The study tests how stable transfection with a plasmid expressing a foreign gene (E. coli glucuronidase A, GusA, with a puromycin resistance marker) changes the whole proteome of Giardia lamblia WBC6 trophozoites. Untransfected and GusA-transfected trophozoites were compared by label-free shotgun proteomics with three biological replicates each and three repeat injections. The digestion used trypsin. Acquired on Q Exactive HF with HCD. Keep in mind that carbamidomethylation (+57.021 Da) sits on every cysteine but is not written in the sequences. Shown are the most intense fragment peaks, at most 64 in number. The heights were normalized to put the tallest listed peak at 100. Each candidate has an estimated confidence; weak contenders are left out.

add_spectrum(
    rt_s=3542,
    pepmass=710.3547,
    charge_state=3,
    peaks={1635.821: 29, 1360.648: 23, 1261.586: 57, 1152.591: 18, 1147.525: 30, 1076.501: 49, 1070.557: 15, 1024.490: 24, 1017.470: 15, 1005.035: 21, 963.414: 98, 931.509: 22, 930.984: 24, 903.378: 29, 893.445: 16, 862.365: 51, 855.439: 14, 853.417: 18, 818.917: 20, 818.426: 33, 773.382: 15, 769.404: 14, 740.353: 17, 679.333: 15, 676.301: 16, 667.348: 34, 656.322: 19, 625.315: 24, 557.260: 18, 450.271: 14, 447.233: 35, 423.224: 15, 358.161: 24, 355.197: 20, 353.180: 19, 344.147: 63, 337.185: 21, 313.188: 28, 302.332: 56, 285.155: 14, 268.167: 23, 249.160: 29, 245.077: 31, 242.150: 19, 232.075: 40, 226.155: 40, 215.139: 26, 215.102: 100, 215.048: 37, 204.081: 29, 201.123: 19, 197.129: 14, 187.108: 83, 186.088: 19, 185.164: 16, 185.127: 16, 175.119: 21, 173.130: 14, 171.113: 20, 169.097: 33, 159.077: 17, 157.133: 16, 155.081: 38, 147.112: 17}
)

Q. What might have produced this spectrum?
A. VDELQALVNALTGENDHYK
Certainty: 0.99

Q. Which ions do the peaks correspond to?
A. y1 (147.112), a2 (187.108), b2 (215.102), internal VNA (285.155), internal LQA (313.188), b3 (344.147), internal DEL (358.161), y3 (447.233), b6 (656.322), y5 (676.301), b7 (769.404), y7 (862.365), y16++ (893.445), y8 (963.414), y9 (1076.501), y10 (1147.525), y11 (1261.586), y12 (1360.648)

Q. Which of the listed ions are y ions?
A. y1, y3, y5, y7, y8, y9, y10, y11, y12 and y16.

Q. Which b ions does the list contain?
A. b2, b3, b6 and b7.